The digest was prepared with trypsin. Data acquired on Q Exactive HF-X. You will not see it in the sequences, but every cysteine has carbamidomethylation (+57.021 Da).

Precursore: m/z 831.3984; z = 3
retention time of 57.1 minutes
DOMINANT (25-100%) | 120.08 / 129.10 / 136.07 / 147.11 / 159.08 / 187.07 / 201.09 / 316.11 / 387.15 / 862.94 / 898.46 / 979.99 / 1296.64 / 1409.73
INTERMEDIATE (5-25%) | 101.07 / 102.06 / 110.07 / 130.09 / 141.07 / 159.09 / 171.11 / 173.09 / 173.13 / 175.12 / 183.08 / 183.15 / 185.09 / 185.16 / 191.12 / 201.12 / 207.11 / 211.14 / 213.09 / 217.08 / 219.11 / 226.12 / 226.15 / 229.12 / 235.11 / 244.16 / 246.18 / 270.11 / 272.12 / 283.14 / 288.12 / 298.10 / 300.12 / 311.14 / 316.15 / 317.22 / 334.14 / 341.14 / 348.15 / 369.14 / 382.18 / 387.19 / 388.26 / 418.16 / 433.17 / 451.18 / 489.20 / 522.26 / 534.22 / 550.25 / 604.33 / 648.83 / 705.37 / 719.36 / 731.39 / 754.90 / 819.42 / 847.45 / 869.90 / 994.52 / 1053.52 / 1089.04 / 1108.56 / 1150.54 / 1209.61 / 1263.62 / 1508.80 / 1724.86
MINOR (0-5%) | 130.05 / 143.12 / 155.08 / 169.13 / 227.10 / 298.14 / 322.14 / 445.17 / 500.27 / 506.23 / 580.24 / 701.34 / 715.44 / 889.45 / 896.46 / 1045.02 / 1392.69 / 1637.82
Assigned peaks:
102.06: immonium E
120.08: immonium F
129.10: y1-H2O
130.09: y1-NH3
136.07: immonium Y
143.12: AV-CO internal
147.11: y1
159.08: a2
171.11: AV internal
173.09: AE-CO internal
173.13: LS-CO internal
183.08: AE-H2O internal
187.07: b2
191.12: AF-CO internal
201.09: AE internal
201.12: LS internal
207.11: YA-CO internal
217.08: SE internal
219.11: AF internal
229.12: EV internal
235.11: YA internal
246.18: y2
272.12: AEA internal
283.14: FY-CO internal
288.12: a3
298.10: b3-H2O
311.14: FY internal
316.11: b3
317.22: y3
322.14: YAS internal
348.15: EAF internal
369.14: b4-H2O
382.18: AFY internal
387.15: b4
387.19: ASEV internal
388.26: y4
451.18: YASE internal
500.27: y5-NH3
506.23: a5
534.22: b5
604.33: y6
648.83: y12^2+
701.34: y7-H2O
705.37: y13^2+
719.36: y7
754.90: y14^2+
819.42: y15^2+
847.45: y8
862.94: y16^2+
889.45: y17-H2O^2+
898.46: y17^2+
979.99: y18^2+
994.52: y9
1045.02: y19-NH3^2+
1053.52: y19^2+
1089.04: y20^2+
1108.56: y10
1209.61: y11
1296.64: y12
1392.69: y13-NH3
1409.73: y13
1508.80: y14
1724.86: y16
Possible identities:
  DAEAFYASEVLSTNFKDSEAAVK	secure
PTMs: none
Neutral mass: 2491.173 Da